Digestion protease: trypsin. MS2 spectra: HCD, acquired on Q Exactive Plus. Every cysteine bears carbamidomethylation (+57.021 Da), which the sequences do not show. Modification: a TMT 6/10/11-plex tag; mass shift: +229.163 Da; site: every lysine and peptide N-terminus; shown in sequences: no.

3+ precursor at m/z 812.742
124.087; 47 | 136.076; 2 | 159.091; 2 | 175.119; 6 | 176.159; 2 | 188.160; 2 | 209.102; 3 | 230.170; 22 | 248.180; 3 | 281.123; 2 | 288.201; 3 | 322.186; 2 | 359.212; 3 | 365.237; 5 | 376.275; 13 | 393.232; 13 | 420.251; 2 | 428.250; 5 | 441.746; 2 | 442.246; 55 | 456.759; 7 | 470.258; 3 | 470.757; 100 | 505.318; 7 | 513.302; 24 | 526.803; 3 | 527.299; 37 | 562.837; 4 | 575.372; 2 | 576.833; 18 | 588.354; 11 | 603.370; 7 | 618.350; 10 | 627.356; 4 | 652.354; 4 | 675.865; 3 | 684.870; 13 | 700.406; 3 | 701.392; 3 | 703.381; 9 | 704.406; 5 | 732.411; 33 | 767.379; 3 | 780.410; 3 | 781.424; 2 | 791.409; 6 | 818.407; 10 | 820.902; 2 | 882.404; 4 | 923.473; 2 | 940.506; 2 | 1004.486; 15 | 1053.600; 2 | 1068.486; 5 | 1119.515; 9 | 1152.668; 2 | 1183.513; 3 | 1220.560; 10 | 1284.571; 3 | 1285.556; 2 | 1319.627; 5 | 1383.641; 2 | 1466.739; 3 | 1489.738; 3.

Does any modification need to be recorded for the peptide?
Yes, record deamidation on N10 and oxidation on M14.

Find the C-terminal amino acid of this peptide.
It is lysine (K).

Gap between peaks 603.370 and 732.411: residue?
The spacing of 129.041 matches glutamate (E), whose residue mass is 129.043.

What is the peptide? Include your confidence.
  YPIEHGIITN(deam)WDDM(ox)EK [99%]

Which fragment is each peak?
136.076 [immonium Y], 159.091 [immonium W], 230.170 [intact tag], 365.237 [a1], 376.275 [y1], 393.232 [b1], 505.318 [y2], 575.372 [a3], 576.833 [b8++], 588.354 [y3-CH4SO], 603.370 [b3], 618.350 [b9-H2O++], 627.356 [b9++], 652.354 [y3], 675.865 [b10-H2O++], 684.870 [b10++], 703.381 [y4-CH4SO], 732.411 [b4], 767.379 [y4], 791.409 [precursor-CH4SO+++], 818.407 [y5-CH4SO], 882.404 [y5], 1004.486 [y6-CH4SO], 1068.486 [y6], 1119.515 [y7-CH4SO], 1152.668 [b8], 1183.513 [y7], 1220.560 [y8-CH4SO], 1284.571 [y8]

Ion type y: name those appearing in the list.
y1, y2, y3, y4, y5, y6, y7 and y8.

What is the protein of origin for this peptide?
Actin, alpha skeletal muscle (ACTA1, P68139), residues 71 to 86 (shared; other genes: 4).